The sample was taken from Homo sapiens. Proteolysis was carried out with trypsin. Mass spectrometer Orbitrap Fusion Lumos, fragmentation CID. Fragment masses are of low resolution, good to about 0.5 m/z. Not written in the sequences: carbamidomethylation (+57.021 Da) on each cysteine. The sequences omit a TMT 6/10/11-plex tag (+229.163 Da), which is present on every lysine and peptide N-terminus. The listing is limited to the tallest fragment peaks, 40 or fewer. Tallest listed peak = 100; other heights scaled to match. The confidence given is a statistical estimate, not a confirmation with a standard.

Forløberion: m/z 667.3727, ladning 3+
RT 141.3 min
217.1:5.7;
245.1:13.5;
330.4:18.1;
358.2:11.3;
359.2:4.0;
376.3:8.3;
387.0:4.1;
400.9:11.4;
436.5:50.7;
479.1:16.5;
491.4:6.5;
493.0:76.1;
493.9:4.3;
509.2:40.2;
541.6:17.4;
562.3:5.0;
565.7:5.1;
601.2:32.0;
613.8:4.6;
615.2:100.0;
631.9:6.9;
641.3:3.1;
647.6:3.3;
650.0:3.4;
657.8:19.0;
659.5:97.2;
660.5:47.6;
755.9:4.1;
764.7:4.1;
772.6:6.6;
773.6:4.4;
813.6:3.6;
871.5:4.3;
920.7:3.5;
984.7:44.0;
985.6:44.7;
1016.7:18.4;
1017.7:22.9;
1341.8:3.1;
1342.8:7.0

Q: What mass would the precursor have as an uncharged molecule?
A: It is 1999.096 Da, since (m/z − 1.00728) × 3 gives that value.

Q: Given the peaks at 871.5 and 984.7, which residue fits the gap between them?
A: The spacing of 113.2 matches leucine or isoleucine (L/I), whose residue mass is 113.1.

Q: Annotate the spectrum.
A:
- b9++, 615.2
- y4+, 659.5
- b7++, 493.0
- b6++, 436.5
- y4+ 13C, 660.5
- b7+, 984.7
- y7++, 509.2
- y9++, 601.2
- y7+, 1016.7
- y4++, 330.4
- b8++, 541.6
- y11-H2O+++, 479.1
- b5++, 400.9
- y1-H2O+, 358.2
- y1+, 376.3
- y5+, 772.6
- y8++, 565.7
- y3+, 562.3
- b6+, 871.5
- y5++, 387.0
- y1-H2O+ 13C, 359.2
- b10+, 1341.8

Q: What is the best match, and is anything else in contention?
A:
#1 FNGHDALPFIPADK (secure)